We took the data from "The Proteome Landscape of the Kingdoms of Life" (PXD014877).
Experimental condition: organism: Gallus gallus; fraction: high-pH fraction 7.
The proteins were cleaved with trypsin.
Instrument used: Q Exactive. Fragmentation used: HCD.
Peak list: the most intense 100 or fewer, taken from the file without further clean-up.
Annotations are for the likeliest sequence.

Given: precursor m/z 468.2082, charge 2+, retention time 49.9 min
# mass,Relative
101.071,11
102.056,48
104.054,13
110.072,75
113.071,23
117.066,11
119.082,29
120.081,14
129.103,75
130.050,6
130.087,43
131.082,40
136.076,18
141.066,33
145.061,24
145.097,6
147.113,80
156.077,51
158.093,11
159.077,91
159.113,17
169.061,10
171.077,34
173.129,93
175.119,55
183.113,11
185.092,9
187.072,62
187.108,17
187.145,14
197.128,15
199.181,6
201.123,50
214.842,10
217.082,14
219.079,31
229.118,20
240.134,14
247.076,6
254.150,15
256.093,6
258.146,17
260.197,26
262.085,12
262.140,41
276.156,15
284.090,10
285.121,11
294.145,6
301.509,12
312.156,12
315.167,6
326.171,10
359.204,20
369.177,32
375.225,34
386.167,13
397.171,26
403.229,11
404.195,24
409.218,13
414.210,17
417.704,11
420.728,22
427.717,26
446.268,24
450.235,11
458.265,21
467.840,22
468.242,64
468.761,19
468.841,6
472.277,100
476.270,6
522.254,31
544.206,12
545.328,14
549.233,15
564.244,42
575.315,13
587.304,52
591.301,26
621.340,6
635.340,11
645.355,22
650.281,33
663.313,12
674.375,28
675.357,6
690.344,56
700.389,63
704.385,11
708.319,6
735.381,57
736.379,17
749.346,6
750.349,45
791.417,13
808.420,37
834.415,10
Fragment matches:
159.08	a2
110.07	imm. H
187.07	b2
156.08	y1
102.06	imm. E
650.28	y5
369.18	b4-18
136.08	imm. Y
258.15	a3
549.23	y4
386.17	y3
285.12	y2
169.06	b2-18
749.35	y6
ID: DAVTYTEH (confidence 90%)
Modifications: none | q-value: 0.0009 | Termini: one end was not made by the enzyme | Order taken from the database: D1-A2